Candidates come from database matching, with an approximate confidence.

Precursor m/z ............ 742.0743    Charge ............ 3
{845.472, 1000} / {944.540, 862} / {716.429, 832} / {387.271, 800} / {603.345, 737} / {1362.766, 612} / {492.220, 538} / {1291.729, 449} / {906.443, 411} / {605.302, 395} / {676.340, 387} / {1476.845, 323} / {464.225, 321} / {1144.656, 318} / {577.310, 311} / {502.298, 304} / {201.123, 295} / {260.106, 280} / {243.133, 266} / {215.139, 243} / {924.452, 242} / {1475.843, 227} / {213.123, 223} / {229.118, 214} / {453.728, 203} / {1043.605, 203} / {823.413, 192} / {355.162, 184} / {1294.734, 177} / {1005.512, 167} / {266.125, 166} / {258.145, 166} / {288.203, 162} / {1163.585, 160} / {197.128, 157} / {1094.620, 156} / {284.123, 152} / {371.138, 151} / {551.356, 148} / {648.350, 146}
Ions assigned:
288.203	y_2
387.271	y_3
502.298	y_4
603.345	y_5
716.429	y_6
845.472	y_7
944.540	y_8
1043.605	y_9
1144.656	y_10
1291.729	y_11
1362.766	y_12
1475.843	y_13
258.145	b_3
1163.585	b_12-H2O
197.128	int. VP
201.123	int. TV
215.139	int. LT
229.118	int. VE
243.133	int. EL
266.125	int. GAH
284.123	int. PEG
355.162	int. PEGA
492.220	int. PEGAH
605.302	int. PEGAHL
1476.845	y_13 isotope
Candidate peptides: {"SAVPEGAHLAFTVVELTDVLR": "99%"}
PTMs: none | Elemental formula: C100H162N26O31 | Mass error: +5.0 ppm | Matched intensity: 74% | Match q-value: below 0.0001 | Taxon: Leishmania mexicana | Residues whose order the peaks leave open: S1-V3, P4-H8, L20-R21

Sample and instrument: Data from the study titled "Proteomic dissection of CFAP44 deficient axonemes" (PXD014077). The sample material stems from Leishmania mexicana MHOM/GT/2001/U1103. Recorded for this sample: strain: MHOM/GT/2001/U1103 Cas9 T7; material: flagellar skeletons (axonemes) of promastigotes; genotype: parental (Cas9 T7); extract: detergent- and salt-insoluble flagellar skeleton fraction. Enzyme used for proteolysis: trypsin. The mass spectrometer used was Q Exactive, with HCD as the fragmentation method.